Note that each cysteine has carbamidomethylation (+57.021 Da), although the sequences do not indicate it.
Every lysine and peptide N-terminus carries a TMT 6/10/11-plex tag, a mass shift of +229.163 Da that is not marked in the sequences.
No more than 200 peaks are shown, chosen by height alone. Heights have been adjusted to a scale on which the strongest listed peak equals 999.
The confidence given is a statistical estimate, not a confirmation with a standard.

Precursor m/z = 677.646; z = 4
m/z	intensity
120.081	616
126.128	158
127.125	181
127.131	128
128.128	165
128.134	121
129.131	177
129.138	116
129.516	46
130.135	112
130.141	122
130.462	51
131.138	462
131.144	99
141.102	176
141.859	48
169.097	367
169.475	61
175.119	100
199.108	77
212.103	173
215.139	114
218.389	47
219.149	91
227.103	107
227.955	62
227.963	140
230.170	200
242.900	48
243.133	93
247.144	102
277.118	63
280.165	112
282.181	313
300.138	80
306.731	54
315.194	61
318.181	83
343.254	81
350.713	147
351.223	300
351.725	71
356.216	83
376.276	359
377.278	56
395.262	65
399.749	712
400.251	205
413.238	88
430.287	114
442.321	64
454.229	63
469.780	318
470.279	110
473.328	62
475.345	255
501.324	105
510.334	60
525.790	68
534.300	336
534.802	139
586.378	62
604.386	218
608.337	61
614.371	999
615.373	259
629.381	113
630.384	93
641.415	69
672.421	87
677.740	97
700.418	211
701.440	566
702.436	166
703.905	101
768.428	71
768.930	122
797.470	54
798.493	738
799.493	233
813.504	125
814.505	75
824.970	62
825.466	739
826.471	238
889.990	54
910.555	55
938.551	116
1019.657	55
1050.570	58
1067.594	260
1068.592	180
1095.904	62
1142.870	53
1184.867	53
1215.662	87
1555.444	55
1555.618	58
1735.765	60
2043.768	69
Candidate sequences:
1. LVGDPNLEFVAMPALLPPEVK, firm
PTMs: only the fixed ones
Formula: C121[13C]8H209N25[15N]2O33S
Calculated monoisotopic mass: 2706.5436 Da
Bond coverage: 11 of 20
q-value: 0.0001
Protein: GTP-binding nuclear protein Ran (Ran, Q9VZ23)
Position in protein: 168-188
Precursor neutral mass: 2706.555 Da
Peak assignments:
ion	m/z
imm F	120.081
tag reporter	126.128
tag reporter	127.125
tag reporter	127.131
tag reporter	128.128
tag reporter	128.134
tag reporter	129.131
tag reporter	129.138
tag reporter	130.135
tag reporter	130.141
tag reporter	131.138
tag reporter	131.144
PA-CO internal	141.102
PA internal	169.097
PE-CO internal	199.108
PN internal	212.103
LE-CO internal	215.139
FV-CO internal	219.149
PE internal	227.103
whole tag	230.170
LE internal	243.133
FV internal	247.144
EF internal	277.118
PAL internal	282.181
AMP internal	300.138
FVA internal	318.181
b1	343.254
y4^2	351.223
y4^2 M+1	351.725
y1	376.276
y1 M+1	377.278
PALL internal	395.262
y5^2	399.749
y5^2 M+1	400.251
b2	442.321
PNLE internal	454.229
y2	475.345
y3-H2O	586.378
y3	604.386
b4	614.371
b4 M+1	615.373
y4	701.440
a6	797.470
y5	798.493
y5 M+1	799.493
b6	825.466
b6 M+1	826.471
a7	910.555
b7	938.551
b8-NH3	1050.570
b8	1067.594
b8 M+1	1068.592

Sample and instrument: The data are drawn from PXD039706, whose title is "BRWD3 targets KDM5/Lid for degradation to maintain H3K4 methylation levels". The analysed material came from Drosophila melanogaster. Sample conditions: material: embryos; time: 18-24 h after egg laying; extract: anti-HA immunoprecipitation; mixed conditions: BRWD3-HA IP and Oregon-R control IP, 3 replicates each. Digestion of the proteins employed trypsin. Precursors were fragmented using HCD; instrument: Orbitrap Fusion.